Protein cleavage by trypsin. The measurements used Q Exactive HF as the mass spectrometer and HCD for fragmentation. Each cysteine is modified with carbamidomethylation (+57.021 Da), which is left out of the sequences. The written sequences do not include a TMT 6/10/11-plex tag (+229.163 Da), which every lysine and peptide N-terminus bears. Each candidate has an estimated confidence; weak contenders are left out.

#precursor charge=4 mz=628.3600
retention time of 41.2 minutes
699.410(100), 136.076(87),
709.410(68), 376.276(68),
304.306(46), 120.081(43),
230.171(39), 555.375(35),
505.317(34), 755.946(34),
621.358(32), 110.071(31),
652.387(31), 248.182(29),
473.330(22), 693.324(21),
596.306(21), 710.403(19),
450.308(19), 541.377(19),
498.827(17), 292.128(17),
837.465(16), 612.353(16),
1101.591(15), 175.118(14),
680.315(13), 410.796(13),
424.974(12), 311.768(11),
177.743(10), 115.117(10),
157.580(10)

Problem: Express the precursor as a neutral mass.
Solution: Computed: 2509.411 Da. Method: (m/z − 1.00728) × 4.

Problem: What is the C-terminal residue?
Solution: Lysine (K).

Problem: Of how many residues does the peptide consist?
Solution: 16 amino acid residues.

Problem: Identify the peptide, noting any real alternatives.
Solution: KPETPETVGIYQGFEK
Est. probability: 99%

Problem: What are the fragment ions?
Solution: 376.276 (y(1)), 505.317 (y(2)), 652.387 (y(3)), 709.410 (y(4)), 837.465 (y(5)), 621.358 (b(7) 2+), 699.410 (b(9) 2+), 755.946 (b(10) 2+), 612.353 (b(7)-H2O 2+), 292.128 (internal-YQ), 120.081 (Imm-F), 136.076 (Imm-Y), 230.171 (cleaved tag)

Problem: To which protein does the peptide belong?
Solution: Protein kinase C delta type (Prkcd, P09215), residues 301 to 316.

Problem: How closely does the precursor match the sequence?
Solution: The calculated m/z comes out at 628.3582, for an error of +2.9 ppm.